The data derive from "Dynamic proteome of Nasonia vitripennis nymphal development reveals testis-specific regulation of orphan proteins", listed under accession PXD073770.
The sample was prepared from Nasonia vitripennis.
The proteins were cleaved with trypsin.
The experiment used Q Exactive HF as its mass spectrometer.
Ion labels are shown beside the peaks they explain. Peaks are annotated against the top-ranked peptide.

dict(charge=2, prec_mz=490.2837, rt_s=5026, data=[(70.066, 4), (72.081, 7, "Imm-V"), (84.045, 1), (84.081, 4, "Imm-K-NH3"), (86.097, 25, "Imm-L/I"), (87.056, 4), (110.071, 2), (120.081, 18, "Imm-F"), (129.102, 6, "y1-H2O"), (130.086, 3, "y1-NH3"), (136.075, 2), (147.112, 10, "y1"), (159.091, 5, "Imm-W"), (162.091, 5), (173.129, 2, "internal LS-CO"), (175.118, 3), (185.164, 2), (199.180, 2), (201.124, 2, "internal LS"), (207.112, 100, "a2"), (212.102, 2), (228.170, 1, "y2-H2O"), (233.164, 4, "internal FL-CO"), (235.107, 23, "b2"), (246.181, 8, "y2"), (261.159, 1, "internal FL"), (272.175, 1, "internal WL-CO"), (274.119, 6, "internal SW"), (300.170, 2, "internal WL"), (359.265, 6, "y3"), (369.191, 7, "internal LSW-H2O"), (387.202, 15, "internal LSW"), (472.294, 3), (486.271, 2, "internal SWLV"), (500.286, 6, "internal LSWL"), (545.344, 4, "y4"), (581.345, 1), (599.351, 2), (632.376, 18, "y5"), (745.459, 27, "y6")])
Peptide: SFLSWLVK
Probability: 0.99
Alternative assignments: none found
Modified residues: none
Calculated mass: 978.5539 Da
Error: -1.0 ppm
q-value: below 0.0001
Taxon: Nasonia vitripennis